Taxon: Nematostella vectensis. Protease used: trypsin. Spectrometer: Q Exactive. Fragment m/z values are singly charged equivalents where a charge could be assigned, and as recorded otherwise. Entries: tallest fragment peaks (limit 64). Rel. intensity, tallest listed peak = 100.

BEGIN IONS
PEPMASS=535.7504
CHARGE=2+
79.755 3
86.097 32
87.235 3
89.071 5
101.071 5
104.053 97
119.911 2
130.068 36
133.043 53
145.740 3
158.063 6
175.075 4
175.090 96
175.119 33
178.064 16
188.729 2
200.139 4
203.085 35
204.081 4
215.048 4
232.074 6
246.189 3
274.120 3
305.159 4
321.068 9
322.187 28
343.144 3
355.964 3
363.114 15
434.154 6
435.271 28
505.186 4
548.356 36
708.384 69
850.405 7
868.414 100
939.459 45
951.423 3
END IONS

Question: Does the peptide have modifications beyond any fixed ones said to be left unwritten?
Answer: Yes, the following: carbamidomethylation on C3 and carbamidomethylation on C4.

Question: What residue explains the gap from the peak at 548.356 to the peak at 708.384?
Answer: The residue matching the gap of 160.028 is cysteine (C) with carbamidomethylation, residue mass 160.031.

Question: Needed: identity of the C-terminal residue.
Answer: The residue is arginine (R).

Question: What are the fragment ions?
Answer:
- 175.119: y1
- 322.187: y2
- 435.271: y3
- 548.356: y4
- 708.384: y5
- 868.414: y6
- 939.459: y7
- 203.085: b2
- 363.114: b3
- 305.159: y2-NH3
- 175.090: a2
- 204.081: int AC[Carbamidomethyl]-CO
- 232.074: int AC[Carbamidomethyl]
- 274.120: int C[Carbamidomethyl]L
- 321.068: int C[Carbamidomethyl]C[Carbamidomethyl]
- 434.154: int C[Carbamidomethyl]C[Carbamidomethyl]L
- 505.186: int AC[Carbamidomethyl]C[Carbamidomethyl]L
- 86.097: imm. L/I
- 104.053: imm. M
- 133.043: imm. C(cam)

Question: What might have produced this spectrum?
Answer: MAC[Carbamidomethyl]C[Carbamidomethyl]LLFR
Assignment confidence: almost certain, 99%
Could also be: none found

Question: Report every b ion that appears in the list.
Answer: b2 and b3.

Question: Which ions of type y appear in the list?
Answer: y1, y2, y3, y4, y5, y6 and y7.